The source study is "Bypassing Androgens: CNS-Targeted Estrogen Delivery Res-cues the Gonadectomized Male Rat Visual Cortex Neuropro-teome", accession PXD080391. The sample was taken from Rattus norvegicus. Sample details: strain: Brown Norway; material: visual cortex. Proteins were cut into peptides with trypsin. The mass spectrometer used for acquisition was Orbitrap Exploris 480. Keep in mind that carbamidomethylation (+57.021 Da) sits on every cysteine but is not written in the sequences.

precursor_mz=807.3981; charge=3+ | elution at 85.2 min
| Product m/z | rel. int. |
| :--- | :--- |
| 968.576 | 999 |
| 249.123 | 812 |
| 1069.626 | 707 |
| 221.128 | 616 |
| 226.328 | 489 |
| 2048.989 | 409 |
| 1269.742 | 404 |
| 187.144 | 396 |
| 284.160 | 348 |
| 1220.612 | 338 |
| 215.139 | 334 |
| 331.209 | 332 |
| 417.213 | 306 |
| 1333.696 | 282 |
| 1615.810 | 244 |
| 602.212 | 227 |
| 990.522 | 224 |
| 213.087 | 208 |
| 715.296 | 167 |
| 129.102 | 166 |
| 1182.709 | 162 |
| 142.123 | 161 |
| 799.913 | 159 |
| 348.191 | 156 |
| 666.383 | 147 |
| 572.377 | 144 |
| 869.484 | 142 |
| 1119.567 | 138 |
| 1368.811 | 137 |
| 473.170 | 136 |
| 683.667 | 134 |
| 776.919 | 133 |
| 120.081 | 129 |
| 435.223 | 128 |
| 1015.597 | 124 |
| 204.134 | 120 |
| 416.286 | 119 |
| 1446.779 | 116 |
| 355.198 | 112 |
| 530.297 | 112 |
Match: ITSAPDMEEILTESESKLDGVR
Posterior probability: 90%
Other contenders: none
PTMs: none | Chemical formula: C101H170N26O40S | Mass error: -2.6 ppm | Intensity explained: 29% | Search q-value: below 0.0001 | Taxon: Rattus norvegicus | Neutral mass: 2419.172 Da | Residues whose order the peaks leave open: I1-T2, S3-E9, S14-D19, G20-R22
Annotated peaks: {"y3": 331.209, "y9": 990.522, "y10": 1119.567, "y11": 1220.612, "y12": 1333.696, "y13": 1446.779, "b2": 215.139, "b3-H2O": 284.160, "b4-H2O": 355.198, "a2": 187.144, "PDME internal": 473.170, "PDMEE internal": 602.212, "PDMEEI internal": 715.296}